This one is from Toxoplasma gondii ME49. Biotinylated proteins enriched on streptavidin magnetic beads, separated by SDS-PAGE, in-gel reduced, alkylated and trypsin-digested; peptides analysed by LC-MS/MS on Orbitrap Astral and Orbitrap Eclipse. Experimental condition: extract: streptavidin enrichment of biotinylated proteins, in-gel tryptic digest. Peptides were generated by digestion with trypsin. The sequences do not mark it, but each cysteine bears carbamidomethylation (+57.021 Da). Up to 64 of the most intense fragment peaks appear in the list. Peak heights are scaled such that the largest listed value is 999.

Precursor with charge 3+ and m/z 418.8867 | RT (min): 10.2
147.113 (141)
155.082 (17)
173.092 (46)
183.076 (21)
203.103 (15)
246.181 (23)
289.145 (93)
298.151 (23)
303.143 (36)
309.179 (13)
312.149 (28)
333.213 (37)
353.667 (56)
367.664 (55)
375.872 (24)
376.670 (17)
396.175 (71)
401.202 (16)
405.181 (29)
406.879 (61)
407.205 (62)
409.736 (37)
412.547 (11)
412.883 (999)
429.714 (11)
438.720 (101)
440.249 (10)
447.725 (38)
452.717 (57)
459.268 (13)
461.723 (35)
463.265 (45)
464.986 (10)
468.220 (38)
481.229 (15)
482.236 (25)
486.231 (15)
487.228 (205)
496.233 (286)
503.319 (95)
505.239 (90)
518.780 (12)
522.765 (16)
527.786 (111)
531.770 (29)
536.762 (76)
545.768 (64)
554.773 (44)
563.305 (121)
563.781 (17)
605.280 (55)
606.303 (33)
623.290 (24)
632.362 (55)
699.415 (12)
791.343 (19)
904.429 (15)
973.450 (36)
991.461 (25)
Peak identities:
mz,ion
147.113,y1
173.092,a2
183.076,b2-H2O
246.181,y2
303.143,b5-H2O++
309.179,y8+++
312.149,b5++
333.213,y3
367.664,b6-H2O++
375.872,y10+++
376.670,b6++
396.175,b7-H2O++
405.181,b7++
412.883,precursor-H2O+++
452.717,b8-H2O++
461.723,b8++
463.265,y8++
468.220,b4-H2O
486.231,b4
496.233,b9-H2O++
503.319,y5
505.239,b9++
518.780,y9-H2O++
527.786,y9++
545.768,b10-H2O++
554.773,b10++
563.305,y10++
605.280,b5-H2O
623.290,b5
632.362,y6
791.343,b7-H2O
904.429,b8-H2O
991.461,b9-H2O
What it could be:
1. EAERHEGISVK, 99%
Modified residues: none | Share of listed intensity explained: 73% | Bonds covered: 10 of 10 | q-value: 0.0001 | Protein: AP2 domain transcription factor AP2XII-1 (AP2XII1, S8EQW3) | Organism: Toxoplasma gondii